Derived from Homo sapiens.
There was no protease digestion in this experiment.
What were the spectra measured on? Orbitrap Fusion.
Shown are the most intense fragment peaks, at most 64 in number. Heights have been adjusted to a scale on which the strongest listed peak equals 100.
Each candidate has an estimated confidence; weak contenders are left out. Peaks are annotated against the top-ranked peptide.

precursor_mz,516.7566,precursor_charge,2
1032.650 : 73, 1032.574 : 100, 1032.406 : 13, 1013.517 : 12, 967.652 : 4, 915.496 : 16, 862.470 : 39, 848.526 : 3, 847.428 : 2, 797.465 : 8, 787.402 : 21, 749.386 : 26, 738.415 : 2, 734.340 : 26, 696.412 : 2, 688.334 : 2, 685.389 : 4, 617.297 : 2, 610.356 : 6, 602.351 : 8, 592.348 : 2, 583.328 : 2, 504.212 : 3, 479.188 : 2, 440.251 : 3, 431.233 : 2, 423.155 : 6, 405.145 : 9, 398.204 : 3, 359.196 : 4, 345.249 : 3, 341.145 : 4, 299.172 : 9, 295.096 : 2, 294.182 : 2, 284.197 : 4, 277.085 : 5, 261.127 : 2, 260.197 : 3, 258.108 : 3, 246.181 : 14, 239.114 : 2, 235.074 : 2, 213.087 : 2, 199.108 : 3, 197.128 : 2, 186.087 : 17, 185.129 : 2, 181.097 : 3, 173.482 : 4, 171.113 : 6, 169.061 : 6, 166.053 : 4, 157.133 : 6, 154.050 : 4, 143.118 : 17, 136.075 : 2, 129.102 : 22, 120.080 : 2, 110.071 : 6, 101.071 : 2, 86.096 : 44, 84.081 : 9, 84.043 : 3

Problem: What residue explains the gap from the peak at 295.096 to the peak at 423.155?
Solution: Difference 128.059, in line with glutamine (Q) (residue mass 128.059).

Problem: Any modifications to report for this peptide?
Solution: Yes, it carries oxidation on M9.

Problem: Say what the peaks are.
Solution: 86.096 is imm L/I; 734.340 is y6; 186.087 is b2; 405.145 is y3-H2O; 299.172 is b3; 423.155 is y3; 610.356 is b6; 169.061 is b2-NH3; 277.085 is y2-H2O; 166.053 is y1; 84.043 is imm E-H2O; 440.251 is internal QLPT; 847.428 is y7; 101.071 is imm Q; 295.096 is y2; 738.415 is b7; 592.348 is b6-H2O

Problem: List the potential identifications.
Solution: GQLPTIQEM[Oxidation] 0.99
Probably mixed in: GLIM[Oxidation]EQVKV, charge 2, m/z 516.79; its peaks: 171.113 is b2; 246.181 is y2; 284.197 is b3; 345.249 is y3; 431.233 is b4; 602.351 is y5; 688.334 is b6; 749.386 is y6; 787.402 is b7; 862.470 is y7; 915.496 is b8